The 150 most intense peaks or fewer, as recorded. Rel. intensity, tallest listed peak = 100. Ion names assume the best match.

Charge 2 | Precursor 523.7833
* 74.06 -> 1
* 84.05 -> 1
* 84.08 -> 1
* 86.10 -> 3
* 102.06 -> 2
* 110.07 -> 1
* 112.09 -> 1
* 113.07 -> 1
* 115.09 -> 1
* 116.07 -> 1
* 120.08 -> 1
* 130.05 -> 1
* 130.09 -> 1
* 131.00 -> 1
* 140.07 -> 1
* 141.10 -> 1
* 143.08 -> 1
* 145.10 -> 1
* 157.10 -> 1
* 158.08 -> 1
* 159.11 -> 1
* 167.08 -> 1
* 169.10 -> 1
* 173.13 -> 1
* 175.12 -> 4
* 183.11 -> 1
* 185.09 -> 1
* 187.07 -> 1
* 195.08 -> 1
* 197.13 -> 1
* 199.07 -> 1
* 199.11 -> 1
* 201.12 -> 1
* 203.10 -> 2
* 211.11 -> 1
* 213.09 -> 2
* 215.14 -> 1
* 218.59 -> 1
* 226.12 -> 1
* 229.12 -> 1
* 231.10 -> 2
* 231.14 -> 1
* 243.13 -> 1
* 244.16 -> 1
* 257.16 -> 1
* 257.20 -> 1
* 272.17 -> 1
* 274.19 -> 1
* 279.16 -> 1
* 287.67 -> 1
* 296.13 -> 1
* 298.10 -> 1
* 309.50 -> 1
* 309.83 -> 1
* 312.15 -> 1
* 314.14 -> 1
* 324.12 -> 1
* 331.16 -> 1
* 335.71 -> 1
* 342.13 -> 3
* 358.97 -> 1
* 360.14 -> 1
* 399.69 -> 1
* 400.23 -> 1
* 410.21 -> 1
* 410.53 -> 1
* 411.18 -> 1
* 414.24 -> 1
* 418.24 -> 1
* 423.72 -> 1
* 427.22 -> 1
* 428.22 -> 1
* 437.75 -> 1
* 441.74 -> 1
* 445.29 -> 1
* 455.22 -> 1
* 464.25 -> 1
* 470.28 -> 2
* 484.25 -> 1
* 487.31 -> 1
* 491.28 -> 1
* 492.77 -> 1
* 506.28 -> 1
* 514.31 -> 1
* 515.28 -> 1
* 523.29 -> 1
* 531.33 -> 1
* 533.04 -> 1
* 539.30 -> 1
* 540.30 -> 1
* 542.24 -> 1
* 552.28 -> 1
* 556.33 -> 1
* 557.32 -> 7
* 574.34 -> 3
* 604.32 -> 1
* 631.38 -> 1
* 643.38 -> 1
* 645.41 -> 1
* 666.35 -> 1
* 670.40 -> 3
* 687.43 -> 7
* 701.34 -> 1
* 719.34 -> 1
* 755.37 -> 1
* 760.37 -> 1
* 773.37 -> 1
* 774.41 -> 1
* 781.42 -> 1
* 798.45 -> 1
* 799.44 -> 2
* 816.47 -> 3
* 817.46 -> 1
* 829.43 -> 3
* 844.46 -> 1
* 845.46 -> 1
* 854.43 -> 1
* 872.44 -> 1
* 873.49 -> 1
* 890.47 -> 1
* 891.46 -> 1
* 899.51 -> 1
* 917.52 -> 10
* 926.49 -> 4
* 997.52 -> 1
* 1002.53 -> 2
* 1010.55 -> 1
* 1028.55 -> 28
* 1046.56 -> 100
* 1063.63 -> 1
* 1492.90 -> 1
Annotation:
* 1046.56 = precursor
* 917.52 = y8
* 557.32 = y5-NH3
* 687.43 = y6
* 175.12 = y1
* 86.10 = immonium L/I
* 816.47 = y7
* 574.34 = y5
* 342.13 = b3-H2O
* 670.40 = y6-NH3
* 213.09 = b2-H2O
* 102.06 = a1
* 470.28 = y4-NH3
* 799.44 = y7-NH3
* 203.10 = a2
* 231.10 = b2
* 360.14 = b3
* 844.46 = a8
* 872.44 = b8
* 773.37 = b7
* 899.51 = y8-H2O
* 112.09 = immonium R-NH3
* 487.31 = y4
* 274.19 = y2
* 287.67 = y5++
* 84.05 = immonium E-H2O
* 755.37 = b7-H2O
* 845.46 = a8 M+1
* 455.22 = b4-H2O
* 74.06 = immonium T
* 854.43 = b8-H2O
* 556.33 = y5-H2O
* 335.71 = y6-NH3++
* 400.23 = int SGRV
* 279.16 = y5-NH3++
* 244.16 = y4++
* 257.16 = y2-NH3
* 414.24 = int ISGR
Suggested sequence: ETEISGRVR [secure]
Modified residues: none
Chemical formula: C42H75N15O16
Bonds covered: 7 of 8
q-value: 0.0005
Organism: Homo sapiens
Precursor neutral mass: 1045.552 Da

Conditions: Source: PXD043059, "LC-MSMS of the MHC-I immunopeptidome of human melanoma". The sample under study is from Homo sapiens. Sample conditions: extract: MHC class I immunoprecipitated peptides. The peptides were measured without protease digestion. Instrument | orbitrap.